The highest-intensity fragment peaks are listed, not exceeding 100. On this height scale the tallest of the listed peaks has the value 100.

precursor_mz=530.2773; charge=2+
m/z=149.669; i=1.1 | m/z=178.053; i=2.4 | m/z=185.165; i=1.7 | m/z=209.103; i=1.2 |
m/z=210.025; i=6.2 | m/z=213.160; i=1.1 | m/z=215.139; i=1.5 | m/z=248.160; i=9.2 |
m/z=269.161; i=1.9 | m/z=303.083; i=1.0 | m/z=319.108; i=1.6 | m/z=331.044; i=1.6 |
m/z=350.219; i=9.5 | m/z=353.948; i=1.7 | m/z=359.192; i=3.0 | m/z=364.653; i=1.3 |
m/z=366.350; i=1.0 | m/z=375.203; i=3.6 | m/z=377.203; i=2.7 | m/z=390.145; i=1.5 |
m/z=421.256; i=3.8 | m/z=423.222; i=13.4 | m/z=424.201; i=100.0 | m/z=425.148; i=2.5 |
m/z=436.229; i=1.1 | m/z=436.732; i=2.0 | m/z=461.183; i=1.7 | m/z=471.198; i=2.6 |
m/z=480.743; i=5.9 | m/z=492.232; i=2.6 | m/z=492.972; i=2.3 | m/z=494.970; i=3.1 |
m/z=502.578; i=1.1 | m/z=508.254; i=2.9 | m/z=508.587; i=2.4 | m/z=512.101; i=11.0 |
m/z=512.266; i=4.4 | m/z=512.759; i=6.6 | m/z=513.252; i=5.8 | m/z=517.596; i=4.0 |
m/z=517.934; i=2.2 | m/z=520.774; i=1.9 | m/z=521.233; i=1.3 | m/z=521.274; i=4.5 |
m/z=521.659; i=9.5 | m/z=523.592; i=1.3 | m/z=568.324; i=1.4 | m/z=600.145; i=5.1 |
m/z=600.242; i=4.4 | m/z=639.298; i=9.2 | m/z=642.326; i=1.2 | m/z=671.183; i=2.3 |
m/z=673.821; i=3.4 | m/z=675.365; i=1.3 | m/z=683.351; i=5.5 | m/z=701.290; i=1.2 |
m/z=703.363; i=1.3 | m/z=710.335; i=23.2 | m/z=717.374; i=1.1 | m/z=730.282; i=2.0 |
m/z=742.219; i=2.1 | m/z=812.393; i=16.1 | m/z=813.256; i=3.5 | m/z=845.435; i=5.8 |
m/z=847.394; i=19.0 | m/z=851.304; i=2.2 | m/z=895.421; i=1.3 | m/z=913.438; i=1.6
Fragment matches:
ion	m/z
y7++	424.201
y6	710.335
y7	847.394
b7	812.393
b3	350.219
y2	248.160
y5	639.298
y8++	480.743
b6	683.351
precursor-H2O++	521.274
b4	421.256
y3-H2O	359.192
y3	377.203
y4	492.232
int. HAFD	471.198
a2	185.165
b8	913.438
b5	568.324
int. HA	209.103
b2	213.160
Proposed sequence: VIHAFDETK (almost certain)
Modifications: none
Intensity explained: 61%
Cleavages seen: 8 of 8
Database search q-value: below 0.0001
From protein: HTH-type transcriptional regulator MgrA (mgrA, P0C1S0)
Residues: 137-145
Species: Staphylococcus aureus
Residues the ladder does not order: none

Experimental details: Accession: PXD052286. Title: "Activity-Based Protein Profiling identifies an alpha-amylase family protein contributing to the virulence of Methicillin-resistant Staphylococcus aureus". Sample from Staphylococcus aureus. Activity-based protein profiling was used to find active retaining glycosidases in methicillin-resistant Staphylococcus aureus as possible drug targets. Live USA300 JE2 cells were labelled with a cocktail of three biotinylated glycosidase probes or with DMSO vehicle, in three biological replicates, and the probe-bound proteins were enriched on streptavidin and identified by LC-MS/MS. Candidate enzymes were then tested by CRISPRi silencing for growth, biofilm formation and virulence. Experimental condition: strain: USA300 JE2; material: cells; medium: tryptic soy agar with 100 mM MgCl2; time: 24 h growth; extract: streptavidin enrichment of probe-labelled proteins. Protein digestion was performed with trypsin. Peptides were fragmented with CID and the spectra were recorded on LTQ Orbitrap.